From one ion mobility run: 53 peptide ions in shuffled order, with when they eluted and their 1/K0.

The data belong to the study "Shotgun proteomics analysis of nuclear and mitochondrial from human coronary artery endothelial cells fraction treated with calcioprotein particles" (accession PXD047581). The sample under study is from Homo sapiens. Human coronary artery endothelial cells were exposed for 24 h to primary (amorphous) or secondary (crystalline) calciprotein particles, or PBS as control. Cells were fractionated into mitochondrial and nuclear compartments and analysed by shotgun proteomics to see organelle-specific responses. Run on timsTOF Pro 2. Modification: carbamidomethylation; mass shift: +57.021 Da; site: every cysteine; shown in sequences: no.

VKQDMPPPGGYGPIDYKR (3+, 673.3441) RT 18.3 min; 1/K0 = 0.869
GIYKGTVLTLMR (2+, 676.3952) RT 28.9 min; 1/K0 = 0.993
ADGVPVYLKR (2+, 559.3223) RT 15.8 min; 1/K0 = 0.916
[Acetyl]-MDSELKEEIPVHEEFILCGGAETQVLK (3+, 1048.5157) RT 46.5 min; 1/K0 = 1.122
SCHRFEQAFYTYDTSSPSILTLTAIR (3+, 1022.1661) RT 43.4 min; 1/K0 = 1.060
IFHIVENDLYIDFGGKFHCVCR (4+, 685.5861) RT 40.3 min; 1/K0 = 0.903
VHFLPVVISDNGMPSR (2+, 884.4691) RT 36.4 min; 1/K0 = 1.103
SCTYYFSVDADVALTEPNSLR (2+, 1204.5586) RT 44.3 min; 1/K0 = 1.268
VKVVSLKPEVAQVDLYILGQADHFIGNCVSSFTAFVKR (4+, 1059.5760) RT 52.2 min; 1/K0 = 1.251
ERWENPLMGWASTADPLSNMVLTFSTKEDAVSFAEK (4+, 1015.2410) RT 52.5 min; 1/K0 = 1.062
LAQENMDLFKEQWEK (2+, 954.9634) RT 31.9 min; 1/K0 = 1.161
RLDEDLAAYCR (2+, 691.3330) RT 18.3 min; 1/K0 = 0.965
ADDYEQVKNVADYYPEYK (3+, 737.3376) RT 28.4 min; 1/K0 = 0.909
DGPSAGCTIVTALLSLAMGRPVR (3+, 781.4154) RT 54.3 min; 1/K0 = 1.003
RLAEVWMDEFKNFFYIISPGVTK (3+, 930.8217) RT 52.7 min; 1/K0 = 1.031
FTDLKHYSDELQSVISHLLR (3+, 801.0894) RT 51.1 min; 1/K0 = 1.063
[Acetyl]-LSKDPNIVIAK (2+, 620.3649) RT 25.3 min; 1/K0 = 0.949
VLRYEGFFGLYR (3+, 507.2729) RT 37.9 min; 1/K0 = 0.790
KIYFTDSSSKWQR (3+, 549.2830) RT 14.8 min; 1/K0 = 0.811
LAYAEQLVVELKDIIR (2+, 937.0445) RT 51.1 min; 1/K0 = 1.234
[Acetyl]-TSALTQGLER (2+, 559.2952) RT 29.8 min; 1/K0 = 0.903
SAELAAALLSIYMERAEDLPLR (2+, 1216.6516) RT 52.1 min; 1/K0 = 1.416
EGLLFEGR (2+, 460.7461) RT 24.7 min; 1/K0 = 0.794
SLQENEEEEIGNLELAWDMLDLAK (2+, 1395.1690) RT 53.3 min; 1/K0 = 1.344
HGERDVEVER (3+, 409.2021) RT 7.1 min; 1/K0 = 0.745
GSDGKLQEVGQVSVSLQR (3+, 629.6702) RT 23.5 min; 1/K0 = 0.917
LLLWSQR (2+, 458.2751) RT 29.1 min; 1/K0 = 0.816
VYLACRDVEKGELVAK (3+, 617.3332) RT 18.0 min; 1/K0 = 0.858
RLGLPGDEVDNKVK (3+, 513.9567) RT 15.2 min; 1/K0 = 0.847
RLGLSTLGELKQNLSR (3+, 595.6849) RT 29.3 min; 1/K0 = 0.871
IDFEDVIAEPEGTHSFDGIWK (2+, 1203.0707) RT 47.2 min; 1/K0 = 1.263
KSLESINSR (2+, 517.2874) RT 7.8 min; 1/K0 = 0.855
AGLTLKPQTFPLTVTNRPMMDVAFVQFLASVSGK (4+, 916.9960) RT 52.2 min; 1/K0 = 1.127
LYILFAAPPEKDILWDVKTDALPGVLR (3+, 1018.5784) RT 51.2 min; 1/K0 = 1.207
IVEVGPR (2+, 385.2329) RT 11.2 min; 1/K0 = 0.717
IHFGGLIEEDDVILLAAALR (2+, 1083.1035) RT 52.1 min; 1/K0 = 1.257
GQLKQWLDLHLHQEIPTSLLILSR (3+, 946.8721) RT 47.1 min; 1/K0 = 1.072
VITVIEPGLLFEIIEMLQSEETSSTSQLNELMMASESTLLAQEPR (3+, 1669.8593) RT 54.6 min; 1/K0 = 1.402
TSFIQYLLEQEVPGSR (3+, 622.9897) RT 51.0 min; 1/K0 = 0.870
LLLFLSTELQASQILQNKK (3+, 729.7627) RT 48.4 min; 1/K0 = 0.983
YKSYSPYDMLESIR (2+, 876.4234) RT 37.1 min; 1/K0 = 1.078
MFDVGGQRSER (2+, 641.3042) RT 11.4 min; 1/K0 = 0.932
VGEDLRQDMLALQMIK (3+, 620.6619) RT 43.4 min; 1/K0 = 0.863
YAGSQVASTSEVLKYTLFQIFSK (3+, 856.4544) RT 51.6 min; 1/K0 = 1.104
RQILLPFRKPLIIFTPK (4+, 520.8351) RT 38.4 min; 1/K0 = 0.866
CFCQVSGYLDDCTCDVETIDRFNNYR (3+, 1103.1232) RT 40.8 min; 1/K0 = 1.055
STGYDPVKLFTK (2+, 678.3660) RT 28.4 min; 1/K0 = 0.977
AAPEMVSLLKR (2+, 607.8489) RT 24.3 min; 1/K0 = 0.932
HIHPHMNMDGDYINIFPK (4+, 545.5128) RT 30.2 min; 1/K0 = 0.856
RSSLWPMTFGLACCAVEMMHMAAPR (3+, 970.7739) RT 51.3 min; 1/K0 = 1.153
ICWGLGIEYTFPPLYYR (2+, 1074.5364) RT 52.0 min; 1/K0 = 1.224
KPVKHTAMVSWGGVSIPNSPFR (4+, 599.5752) RT 32.2 min; 1/K0 = 0.837
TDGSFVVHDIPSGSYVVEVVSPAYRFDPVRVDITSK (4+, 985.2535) RT 47.1 min; 1/K0 = 1.113